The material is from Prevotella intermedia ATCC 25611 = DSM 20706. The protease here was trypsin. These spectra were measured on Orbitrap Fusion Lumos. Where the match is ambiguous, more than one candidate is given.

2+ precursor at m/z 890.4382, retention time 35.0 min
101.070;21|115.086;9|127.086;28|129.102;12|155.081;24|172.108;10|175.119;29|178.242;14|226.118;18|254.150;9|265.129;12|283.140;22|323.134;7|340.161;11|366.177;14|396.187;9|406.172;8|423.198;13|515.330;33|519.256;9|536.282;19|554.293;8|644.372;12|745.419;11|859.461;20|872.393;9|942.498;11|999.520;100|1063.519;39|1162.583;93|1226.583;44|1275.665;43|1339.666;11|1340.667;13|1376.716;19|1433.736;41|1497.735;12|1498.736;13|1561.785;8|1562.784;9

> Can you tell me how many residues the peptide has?
Its length is 17 residues.

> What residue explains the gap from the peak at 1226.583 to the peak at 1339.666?
The gap amounts to 113.083; the matching residue is leucine or isoleucine (L/I) at residue mass 113.084.

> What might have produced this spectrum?
GPQGTLYGM[Oxidation]NTEGGLIR (secure, 99%)

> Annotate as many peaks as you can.
101.070 Q immonium, 127.086 a2, 155.081 b2, 175.119 y1, 226.118 internal PQ, 265.129 b3-H2O, 283.140 b3, 323.134 b4-NH3, 340.161 b4, 423.198 b5-H2O, 515.330 y5, 536.282 b6-H2O, 554.293 b6, 644.372 y6, 745.419 y7, 859.461 y8, 942.498 y9-CH4SO, 999.520 y10-CH4SO, 1063.519 y10, 1162.583 y11-CH4SO, 1226.583 y11, 1275.665 y12-CH4SO, 1339.666 y12, 1340.667 y12 iso1, 1376.716 y13-CH4SO, 1433.736 y14-CH4SO, 1497.735 y14, 1498.736 y14 iso1, 1561.785 y15-CH4SO, 1562.784 y15-CH4SO iso1

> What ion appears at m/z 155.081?
The identity of the m/z 155.081 peak is b2: the first 2 residues (GP), charge 1+.

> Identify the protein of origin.
TonB-dependent receptor (CLI71_08010, A0A2A6EEY0), residues 142 to 158; it is shared, with other genes numbering 13.